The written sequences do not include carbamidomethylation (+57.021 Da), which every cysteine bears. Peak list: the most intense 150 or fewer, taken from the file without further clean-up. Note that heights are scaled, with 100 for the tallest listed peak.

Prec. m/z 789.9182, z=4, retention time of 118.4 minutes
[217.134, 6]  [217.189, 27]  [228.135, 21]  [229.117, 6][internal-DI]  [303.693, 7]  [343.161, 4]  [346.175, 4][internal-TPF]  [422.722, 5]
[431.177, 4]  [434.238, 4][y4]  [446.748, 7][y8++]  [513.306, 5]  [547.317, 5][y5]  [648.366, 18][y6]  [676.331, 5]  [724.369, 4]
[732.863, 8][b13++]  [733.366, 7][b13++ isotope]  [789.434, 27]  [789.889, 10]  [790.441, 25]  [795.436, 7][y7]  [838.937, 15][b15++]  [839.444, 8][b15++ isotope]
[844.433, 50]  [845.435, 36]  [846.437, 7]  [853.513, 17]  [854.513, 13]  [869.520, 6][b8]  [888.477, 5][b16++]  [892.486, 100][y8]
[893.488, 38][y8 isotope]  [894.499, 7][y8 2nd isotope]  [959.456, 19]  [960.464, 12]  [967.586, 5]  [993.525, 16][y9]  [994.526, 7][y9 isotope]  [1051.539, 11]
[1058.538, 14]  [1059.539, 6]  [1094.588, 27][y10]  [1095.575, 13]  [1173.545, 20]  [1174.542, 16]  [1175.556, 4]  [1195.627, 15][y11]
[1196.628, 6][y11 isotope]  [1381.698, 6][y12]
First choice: VKDGKDILDTDTYIVVWTTTPFTITASR 90%
Modifications: none
Chemical formula: C143H226N34O46
Monoisotopic mass: 3155.6390 Da
Mass error: +1.5 ppm
Backbone bonds with an ion: 12 of 27
Source protein: Isoleucine--tRNA ligase (ileS, Q8DVD3)
Residues: 214-241
Neutral mass: 3155.644 Da
Residues whose order the peaks leave open: V1-L8, D9-Y13, I14-V15, T25-R28

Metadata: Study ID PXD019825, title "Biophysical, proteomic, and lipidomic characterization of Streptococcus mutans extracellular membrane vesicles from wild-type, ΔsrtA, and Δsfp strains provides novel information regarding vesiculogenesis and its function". The sample was taken from Streptococcus mutans serotype C. The sample: material: cytoplasmic membrane; medium: Terleckyj defined medium; genotype: sfp deletion. The enzyme used for digestion was trypsin. The instrument was Q Exactive HF.